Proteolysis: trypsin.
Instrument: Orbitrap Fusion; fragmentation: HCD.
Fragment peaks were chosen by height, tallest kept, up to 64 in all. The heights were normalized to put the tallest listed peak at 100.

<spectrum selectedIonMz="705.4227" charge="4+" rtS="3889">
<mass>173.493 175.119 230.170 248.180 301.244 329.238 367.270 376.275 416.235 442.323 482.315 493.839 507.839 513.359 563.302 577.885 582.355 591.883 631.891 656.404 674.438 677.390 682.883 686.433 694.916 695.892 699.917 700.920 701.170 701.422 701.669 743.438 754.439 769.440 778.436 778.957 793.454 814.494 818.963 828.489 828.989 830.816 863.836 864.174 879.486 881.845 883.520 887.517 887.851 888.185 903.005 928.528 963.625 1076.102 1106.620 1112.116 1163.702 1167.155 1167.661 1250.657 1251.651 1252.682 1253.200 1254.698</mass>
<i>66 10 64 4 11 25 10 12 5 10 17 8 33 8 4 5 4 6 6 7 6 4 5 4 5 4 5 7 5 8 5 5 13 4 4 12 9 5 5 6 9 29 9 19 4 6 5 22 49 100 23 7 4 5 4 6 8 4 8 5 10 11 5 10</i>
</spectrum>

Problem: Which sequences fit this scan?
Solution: [+229.1629]-VLASGK[+229.1629]PAESSAVAETEK[+229.1629]K[+229.1629]
Probability correct: 0.99

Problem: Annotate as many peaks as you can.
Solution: 230.170 intact tag, 301.244 a_1+, 329.238 b_1+, 367.270 y_2++, 376.275 y_1+, 442.323 b_2+, 482.315 y_4++, 507.839 b_6++, 513.359 b_3+, 582.355 y_6++, 591.883 b_8++, 631.891 y_7++, 656.404 b_9++, 699.917 b_10++, 700.920 parent-H2O++++, 701.170 parent-NH3++++, 701.422 parent-NH3++++ M+1, 701.669 parent-NH3++++ M+2, 743.438 b_11++, 754.439 y_10++, 769.440 y_16+++, 778.957 b_12++, 818.963 y_11++, 828.489 b_13++, 828.989 b_13++ M+1, 830.816 y_18+++, 903.005 y_13++, 928.528 b_15++, 963.625 y_4+, 1163.702 y_6+

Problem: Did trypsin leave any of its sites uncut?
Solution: Yes: after K18 (1 in all).